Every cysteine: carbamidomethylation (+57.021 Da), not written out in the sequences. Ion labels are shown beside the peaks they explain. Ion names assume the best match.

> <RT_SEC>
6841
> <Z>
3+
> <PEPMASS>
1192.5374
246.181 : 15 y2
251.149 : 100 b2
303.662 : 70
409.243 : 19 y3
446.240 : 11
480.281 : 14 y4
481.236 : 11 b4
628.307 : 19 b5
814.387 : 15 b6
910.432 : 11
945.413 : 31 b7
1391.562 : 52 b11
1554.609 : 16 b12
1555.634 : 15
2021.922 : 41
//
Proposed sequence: HLTEFWMMDAEYPFMSHEQSLDLQEAYVK (confidence 0.90)
PTMs: none; Calculated monoisotopic mass: 3574.5883 Da; Explained intensity: 66%; Bonds covered: 10 of 28; Protein's organism: Streptococcus mutans; Neutral mass: 3574.590 Da; Residues the ladder does not order: H1-L2, T3-E4, M8-E11, P13-E25, V28-K29

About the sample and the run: This sample is of Streptococcus mutans serotype C origin. Sample details: material: cytoplasmic membrane; medium: Terleckyj defined medium; genotype: wild type. For digestion, trypsin was used. The instrument in this experiment was Q Exactive HF.